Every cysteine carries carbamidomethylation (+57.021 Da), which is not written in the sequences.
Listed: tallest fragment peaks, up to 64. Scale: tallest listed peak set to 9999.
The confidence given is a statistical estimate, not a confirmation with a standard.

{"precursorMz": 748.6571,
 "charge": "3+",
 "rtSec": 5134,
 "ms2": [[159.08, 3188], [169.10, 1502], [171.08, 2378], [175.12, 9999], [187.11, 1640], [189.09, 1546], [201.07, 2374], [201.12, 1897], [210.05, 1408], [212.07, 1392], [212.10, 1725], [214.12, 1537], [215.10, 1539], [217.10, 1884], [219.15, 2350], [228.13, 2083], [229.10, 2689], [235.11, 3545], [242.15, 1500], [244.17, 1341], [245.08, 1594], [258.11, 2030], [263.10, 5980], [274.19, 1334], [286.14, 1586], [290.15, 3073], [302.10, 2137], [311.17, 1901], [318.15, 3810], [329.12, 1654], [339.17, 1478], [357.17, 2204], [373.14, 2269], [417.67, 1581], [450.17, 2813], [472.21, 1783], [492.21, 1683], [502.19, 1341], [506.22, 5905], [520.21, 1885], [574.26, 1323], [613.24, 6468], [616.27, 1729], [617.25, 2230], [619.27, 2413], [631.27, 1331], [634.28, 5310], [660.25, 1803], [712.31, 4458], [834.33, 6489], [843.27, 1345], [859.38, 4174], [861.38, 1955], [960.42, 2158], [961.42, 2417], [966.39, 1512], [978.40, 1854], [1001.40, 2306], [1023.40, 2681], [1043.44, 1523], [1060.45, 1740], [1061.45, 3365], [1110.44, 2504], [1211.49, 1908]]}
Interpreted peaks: y1 = 175.12 | y6-H2O = 834.33 | b2 = 263.10 | y4 = 506.22 | y5 = 634.28 | a2 = 235.11 | y2 = 290.15 | y9 = 1023.40 | y10 = 1110.44 | b6 = 619.27 | int DEGA = 373.14 | y5-NH3 = 617.25 | int EGAV = 357.17 | int DEG = 302.10 | int GAV = 228.13 | int EGA = 258.11 | y11 = 1211.49 | b5 = 520.21 | y5-H2O = 616.27 | a5 = 492.21 | y6-H2O^2 = 417.67 | y8 = 966.39 | b5-H2O = 502.19
Possible peptides:
  FDEGAVVNNSTSGGGW(diox)QSEDR - good
Molecular formula: C91H134N28O39
Monoisotopic mass: 2242.9363 Da
Error: +5.9 ppm
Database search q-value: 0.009
Observed mass: 2242.949 Da
Order taken from the database: F1-D2, E3-A5, V7-S10, G14-W16, S18-E19

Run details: Organisms in this study: Caenorhabditis elegans and Homo sapiens. Worm lysates were used for GFP-Trap or UV-crosslinked biotinylated-probe mRNA pull-down. Bound proteins were digested on-bead with the iST kit (trypsin) and measured label-free on a Q Exactive HF. Digested with trypsin. Acquisition details: instrument Q Exactive HF, fragmentation HCD.